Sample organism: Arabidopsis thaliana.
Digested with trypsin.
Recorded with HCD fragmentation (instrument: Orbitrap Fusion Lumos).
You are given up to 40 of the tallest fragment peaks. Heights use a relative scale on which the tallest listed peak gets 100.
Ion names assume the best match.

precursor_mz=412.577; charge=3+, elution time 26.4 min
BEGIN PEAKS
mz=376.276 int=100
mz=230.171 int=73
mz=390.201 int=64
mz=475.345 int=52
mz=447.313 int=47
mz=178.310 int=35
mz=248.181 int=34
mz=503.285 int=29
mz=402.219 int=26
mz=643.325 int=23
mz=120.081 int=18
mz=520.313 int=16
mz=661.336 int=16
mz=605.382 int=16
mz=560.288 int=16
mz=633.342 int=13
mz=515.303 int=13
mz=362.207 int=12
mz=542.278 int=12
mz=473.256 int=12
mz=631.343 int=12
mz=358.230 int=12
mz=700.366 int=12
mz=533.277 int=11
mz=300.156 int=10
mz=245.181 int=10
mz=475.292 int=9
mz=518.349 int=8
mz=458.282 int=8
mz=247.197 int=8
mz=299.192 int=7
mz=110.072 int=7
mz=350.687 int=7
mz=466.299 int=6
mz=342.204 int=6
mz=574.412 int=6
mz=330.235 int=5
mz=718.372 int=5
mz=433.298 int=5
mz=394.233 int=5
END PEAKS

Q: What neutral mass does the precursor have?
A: 1234.709 Da, from (m/z − 1.00728) × 3.

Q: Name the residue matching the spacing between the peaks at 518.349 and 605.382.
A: They sit 87.033 apart, and that matches serine (S) (residue mass 87.032).

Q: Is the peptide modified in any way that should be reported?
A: Yes, namely a TMT 6/10/11-plex tag on the N-terminus, carbamidomethylation on C1 and a TMT 6/10/11-plex tag on K7.

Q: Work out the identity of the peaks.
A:
376.28 y1 +K[TMT6plex]
447.31 y2 +A
518.35 y3 +A
605.38 y4 +S
390.20 b1 +[TMT6plex]-C[Carbamidomethyl]
503.29 b2 +L
631.34 b3 +Q
718.37 b4 +S
700.37 b4-H2O
362.21 a1
475.29 a2
230.17 whole tag

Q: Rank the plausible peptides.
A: [TMT6plex]-C[Carbamidomethyl]LQSAAK[TMT6plex] - 0.99

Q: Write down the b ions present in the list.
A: b1, b2, b3 and b4.

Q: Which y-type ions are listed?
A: y1, y2, y3 and y4.

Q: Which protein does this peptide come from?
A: Non-specific lipid-transfer protein 4 (LTP4, Q9LLR6), residues 74 to 80; it is shared, with other genes numbering 3.